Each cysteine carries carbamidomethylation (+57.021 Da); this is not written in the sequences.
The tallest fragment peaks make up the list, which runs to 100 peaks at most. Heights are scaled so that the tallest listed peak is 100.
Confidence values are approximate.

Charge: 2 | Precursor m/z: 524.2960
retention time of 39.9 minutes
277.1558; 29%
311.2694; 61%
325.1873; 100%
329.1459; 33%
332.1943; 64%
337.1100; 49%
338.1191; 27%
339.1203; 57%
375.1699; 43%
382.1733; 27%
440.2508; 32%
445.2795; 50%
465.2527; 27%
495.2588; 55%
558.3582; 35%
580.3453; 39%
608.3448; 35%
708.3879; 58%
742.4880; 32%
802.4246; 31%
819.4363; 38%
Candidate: FALLYPNIP
Estimated confidence: 98%
Elemental formula: C53H78N10O12
Error: -2.5 ppm
Explained intensity: 42%
Source protein: Conserved domain protein (MXAN_0751, Q1DEA6)
Residues: 428-436
Species: Myxococcus xanthus
Observed mass: 1046.577 Da
Order not fixed by the main ion series: F1-L3, P6-N7, I8-P9
Marked peaks: 440.2508: y4, 332.1943: b3, 445.2795: b4, 608.3448: b5, 819.4363: b7, 325.1873: y3-H2O, 802.4246: b7-NH3, 580.3453: a5

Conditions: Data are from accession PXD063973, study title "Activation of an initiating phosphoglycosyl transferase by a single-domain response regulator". Sample organism: Myxococcus xanthus DK 1622. The proteins underwent trypsin digestion. Instrument: Orbitrap Exploris 480; fragmentation: HCD.